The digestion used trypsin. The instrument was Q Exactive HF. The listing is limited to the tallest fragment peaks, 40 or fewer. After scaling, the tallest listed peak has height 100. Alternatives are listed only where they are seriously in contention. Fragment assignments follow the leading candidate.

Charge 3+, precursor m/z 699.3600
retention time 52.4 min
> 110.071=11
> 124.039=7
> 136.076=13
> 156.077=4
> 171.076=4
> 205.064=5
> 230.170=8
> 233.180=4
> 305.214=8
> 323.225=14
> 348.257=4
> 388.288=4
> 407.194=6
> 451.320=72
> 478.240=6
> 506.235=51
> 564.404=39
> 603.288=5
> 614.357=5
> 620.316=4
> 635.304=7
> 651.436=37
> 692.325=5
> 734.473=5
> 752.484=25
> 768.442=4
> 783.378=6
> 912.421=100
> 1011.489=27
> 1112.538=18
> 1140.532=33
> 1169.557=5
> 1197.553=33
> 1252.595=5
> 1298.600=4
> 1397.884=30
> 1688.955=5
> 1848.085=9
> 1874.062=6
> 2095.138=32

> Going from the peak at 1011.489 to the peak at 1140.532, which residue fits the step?
The residue matching the gap of 129.043 is glutamate (E), residue mass 129.043.

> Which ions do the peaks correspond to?
y1 451.320 | y2 564.404 | y3 651.436 | y4 752.484 | b4 506.235 | b5 603.288 | b8 912.421 | b9 1011.489 | b10 1140.532 | b11 1197.553 | y4-H2O 734.473 | a4 478.240 | a10 1112.538 | a11 1169.557 | GM[Oxidation] internal 205.064 | PPPD internal 407.194 | PPPDVE internal 635.304 | imm Y 136.076 | intact tag 305.214

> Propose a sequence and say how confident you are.
[Acetyl]-SYGRPPPDVEGM[Oxidation]TSLK[TMTpro] (confidence 99%)

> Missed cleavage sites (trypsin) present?
No.